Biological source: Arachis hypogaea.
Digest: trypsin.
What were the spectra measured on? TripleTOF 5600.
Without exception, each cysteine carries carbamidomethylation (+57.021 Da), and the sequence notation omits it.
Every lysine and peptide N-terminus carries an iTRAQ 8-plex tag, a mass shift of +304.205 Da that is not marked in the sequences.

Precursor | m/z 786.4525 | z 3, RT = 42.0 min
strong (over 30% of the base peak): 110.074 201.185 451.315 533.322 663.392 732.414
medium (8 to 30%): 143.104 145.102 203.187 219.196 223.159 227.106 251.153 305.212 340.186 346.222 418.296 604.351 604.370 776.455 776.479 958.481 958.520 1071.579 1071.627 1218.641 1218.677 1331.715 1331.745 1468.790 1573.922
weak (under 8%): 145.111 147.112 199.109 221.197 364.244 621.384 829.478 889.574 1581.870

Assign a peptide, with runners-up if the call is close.
LDAQPELFIHIIPDK (99%)

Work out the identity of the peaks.
y1 = 451.315 | y3 = 663.392 | y4 = 776.479 | y5 = 889.574 | b1 = 418.296 | b2 = 533.322 | b3 = 604.370 | b4 = 732.414 | b5 = 829.478 | b6 = 958.520 | b7 = 1071.579 | b8 = 1218.677 | b9 = 1331.745 | b10 = 1468.790 | b11 = 1581.870 | internal PEL = 340.186 | immonium H = 110.074 | whole tag = 305.212